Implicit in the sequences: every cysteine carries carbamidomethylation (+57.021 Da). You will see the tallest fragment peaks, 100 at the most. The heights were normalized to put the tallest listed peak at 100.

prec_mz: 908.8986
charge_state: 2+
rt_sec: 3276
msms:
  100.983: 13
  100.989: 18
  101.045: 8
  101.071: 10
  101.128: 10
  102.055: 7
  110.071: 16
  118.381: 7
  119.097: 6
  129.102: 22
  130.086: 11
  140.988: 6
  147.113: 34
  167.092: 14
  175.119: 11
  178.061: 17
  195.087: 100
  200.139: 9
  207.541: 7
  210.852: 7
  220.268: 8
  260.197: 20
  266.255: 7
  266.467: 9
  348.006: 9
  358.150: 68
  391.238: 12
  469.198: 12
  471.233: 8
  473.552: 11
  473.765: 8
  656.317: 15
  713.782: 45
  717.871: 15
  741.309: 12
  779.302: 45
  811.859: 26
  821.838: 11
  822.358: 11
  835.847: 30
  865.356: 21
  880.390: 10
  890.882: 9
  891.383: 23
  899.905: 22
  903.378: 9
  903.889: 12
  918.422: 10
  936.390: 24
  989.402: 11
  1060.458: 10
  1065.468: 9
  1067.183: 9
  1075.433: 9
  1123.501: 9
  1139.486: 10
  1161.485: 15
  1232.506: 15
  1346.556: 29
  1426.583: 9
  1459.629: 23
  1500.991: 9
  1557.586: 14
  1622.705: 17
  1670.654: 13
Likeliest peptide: GHYLNATAGTCEEMLK, carrying a sodium ion in place of a proton (+21.982 Da) at an undetermined site
Estimated probability: 90%
Source protein: Ribulose bisphosphate carboxylase large chain (rbcL, P06292)
Organism: Marchantia polymorpha
Neutral mass: 1815.783 Da
Fragment ions:
m/z 102.06: imm. E
m/z 110.07: imm. H
m/z 129.10: y(1)-H2O
m/z 130.09: y(1)-NH3
m/z 147.11: y(1)
m/z 167.09: a(2)
m/z 195.09: b(2)
m/z 260.20: y(2)
m/z 358.15: b(3)
m/z 391.24: y(3)
m/z 471.23: b(4)
m/z 656.32: b(6)
m/z 713.78: b(13)^2
m/z 779.30: b(14)^2
m/z 811.86: y(14)^2
m/z 835.85: b(15)^2
m/z 880.39: y(15)^2
m/z 899.91: p-H2O^2
m/z 989.40: y(8)
m/z 1060.46: y(9)
m/z 1161.49: y(10)
m/z 1232.51: y(11)
m/z 1346.56: y(12)
m/z 1426.58: b(13)
m/z 1459.63: y(13)
m/z 1557.59: b(14)
m/z 1622.71: y(14)

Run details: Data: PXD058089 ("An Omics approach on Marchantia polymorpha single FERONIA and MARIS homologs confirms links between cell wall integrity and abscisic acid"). Organism(s): Marchantia polymorpha. Sample conditions: run type: fraction series; material: thallus with rhizoids; pooled conditions: Tak-1, Tak-2, Mpfer-1, Mpmri-1; extract: strong cation exchange fractionation; fraction: SCX fraction 8. Digestion enzyme: trypsin. Peptides were fragmented with HCD and the spectra were recorded on Q Exactive Plus.